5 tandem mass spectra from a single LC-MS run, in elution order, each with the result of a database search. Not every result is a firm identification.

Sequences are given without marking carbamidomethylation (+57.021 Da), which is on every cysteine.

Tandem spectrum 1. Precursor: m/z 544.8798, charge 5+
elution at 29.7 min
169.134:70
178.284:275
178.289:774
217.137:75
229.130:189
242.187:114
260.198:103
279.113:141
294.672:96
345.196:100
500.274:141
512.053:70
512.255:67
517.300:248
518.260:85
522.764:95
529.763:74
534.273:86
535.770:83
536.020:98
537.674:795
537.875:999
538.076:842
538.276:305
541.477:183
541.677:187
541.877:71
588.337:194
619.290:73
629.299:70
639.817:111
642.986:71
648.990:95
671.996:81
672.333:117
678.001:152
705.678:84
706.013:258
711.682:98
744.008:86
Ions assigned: 242.187 = y2-H2O, 260.198 = y2, 294.672 = y5++, 345.196 = y6++, 500.274 = y4-NH3, 517.300 = y4, 541.477 = parent-NH3^5, 541.677 = parent-NH3^5 iso1, 541.877 = parent-NH3^5 iso2, 588.337 = y5, 648.990 = b18+++, 678.001 = b19+++, 711.682 = b20+++
Putative peptide: KHNLPHNSLN(+0.98)FVFHGGSGSTAQEIK, 15%; KHNLPHN(+0.98)SLNFVFHGGSGSTAQEIK, 15%; KHN(+0.98)LPHNSLNFVFHGGSGSTAQEIK, 15%

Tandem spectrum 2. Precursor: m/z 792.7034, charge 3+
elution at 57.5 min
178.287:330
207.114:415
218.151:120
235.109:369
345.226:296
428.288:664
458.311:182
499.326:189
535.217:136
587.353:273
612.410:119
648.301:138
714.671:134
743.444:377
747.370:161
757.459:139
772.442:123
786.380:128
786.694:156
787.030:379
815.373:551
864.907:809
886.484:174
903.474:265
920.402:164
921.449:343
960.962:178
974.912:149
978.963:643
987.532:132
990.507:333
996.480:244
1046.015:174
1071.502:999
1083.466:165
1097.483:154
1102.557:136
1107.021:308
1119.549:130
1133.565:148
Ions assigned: -
Putative peptide: none found

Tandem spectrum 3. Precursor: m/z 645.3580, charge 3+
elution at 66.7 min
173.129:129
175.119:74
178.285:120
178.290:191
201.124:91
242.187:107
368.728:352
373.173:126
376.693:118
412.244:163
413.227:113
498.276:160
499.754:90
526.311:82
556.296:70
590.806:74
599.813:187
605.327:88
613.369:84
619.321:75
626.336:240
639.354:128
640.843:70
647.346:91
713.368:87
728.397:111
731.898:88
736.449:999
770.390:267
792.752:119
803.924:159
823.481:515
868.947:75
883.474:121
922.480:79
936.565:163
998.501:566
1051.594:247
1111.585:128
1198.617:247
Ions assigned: 173.129 = int(LS-CO), 175.119 = y1, 201.124 = int(LS), 368.728 = y6++, 412.244 = y7++, 413.227 = y3, 498.276 = b5-H2O, 526.311 = y4, 626.336 = b6-H2O, 639.354 = parent-H2O+++, 713.368 = b7, 736.449 = y6, 770.390 = b8, 823.481 = y7, 883.474 = b9, 936.565 = y8, 998.501 = b10, 1051.594 = y9, 1111.585 = b11, 1198.617 = b12
Putative peptide: M(+15.99)AALIQS(-18.01)GLDLSPIITHR, 50%

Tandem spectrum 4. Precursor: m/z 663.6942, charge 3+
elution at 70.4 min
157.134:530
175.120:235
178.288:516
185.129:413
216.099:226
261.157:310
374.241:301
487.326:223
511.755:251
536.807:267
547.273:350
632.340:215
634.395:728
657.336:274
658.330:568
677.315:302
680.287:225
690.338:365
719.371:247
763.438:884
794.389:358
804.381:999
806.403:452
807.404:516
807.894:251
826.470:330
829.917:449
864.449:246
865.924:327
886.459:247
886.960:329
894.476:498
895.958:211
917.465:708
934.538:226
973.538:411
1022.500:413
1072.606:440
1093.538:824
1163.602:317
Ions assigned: 175.120 = y1, 536.807 = b9++, 690.338 = y5, 804.381 = y6, 826.470 = b7, 917.465 = y7, 973.538 = b8, 1072.606 = b9, 1163.602 = y9
Putative peptide: E(+14.02)KLDNLVFVINCNLQR, 25%; EKLD(+14.02)NLVFVINCNLQR, 10%

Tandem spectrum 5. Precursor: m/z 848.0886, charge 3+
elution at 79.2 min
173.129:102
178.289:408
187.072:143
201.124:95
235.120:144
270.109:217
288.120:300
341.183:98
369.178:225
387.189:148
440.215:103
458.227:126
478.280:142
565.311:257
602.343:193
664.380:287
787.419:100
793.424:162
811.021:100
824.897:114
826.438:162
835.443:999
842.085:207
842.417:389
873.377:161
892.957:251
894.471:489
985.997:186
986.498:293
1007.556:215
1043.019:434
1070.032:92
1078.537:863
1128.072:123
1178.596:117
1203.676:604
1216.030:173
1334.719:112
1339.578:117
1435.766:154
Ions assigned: 173.129 = int(TV-CO), 187.072 = b2, 201.124 = int(TV), 235.120 = int(PH), 270.109 = b3-H2O, 288.120 = b3, 369.178 = b4-H2O, 387.189 = b4, 440.215 = b5-H2O, 458.227 = b5, 478.280 = y4, 565.311 = y5, 602.343 = y11++, 664.380 = y6, 793.424 = y7, 824.897 = b15++, 826.438 = y15-H2O++, 835.443 = y15++, 842.085 = parent-H2O+++, 842.417 = parent-NH3+++, 873.377 = b8, 892.957 = y16++, 894.471 = y8, 985.997 = y17++, 986.498 = y17++ iso1, 1007.556 = y9, 1043.019 = y18++, 1070.032 = y19-NH3++, 1078.537 = y19++, 1128.072 = y20++, 1178.596 = y21++, 1203.676 = y11, 1334.719 = y12, 1339.578 = b12, 1435.766 = y13
Putative peptide: GETVANWDPHTMPVITEVSGFVR, 99%
Formula: C113H172N30O35S | Theoretical neutral mass: 2541.2322 Da | Precursor error: +4.6 ppm | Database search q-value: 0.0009 | Specificity: one end was not made by the enzyme | Order not shown by the fragments: G1-E2, P9-H10, P13-V14, G20-R23

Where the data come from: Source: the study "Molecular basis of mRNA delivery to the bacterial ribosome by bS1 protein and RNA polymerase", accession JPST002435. In terms of species, the sample is from Escherichia coli. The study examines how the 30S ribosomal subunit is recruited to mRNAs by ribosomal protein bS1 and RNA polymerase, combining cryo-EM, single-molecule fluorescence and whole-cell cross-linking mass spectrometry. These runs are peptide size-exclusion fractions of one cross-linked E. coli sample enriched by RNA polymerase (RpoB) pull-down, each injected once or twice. Sample details: fraction: peptide SEC fraction 8. The digestion used trypsin. The fragmentation method was HCD, and the measurements were made on Orbitrap Fusion Lumos.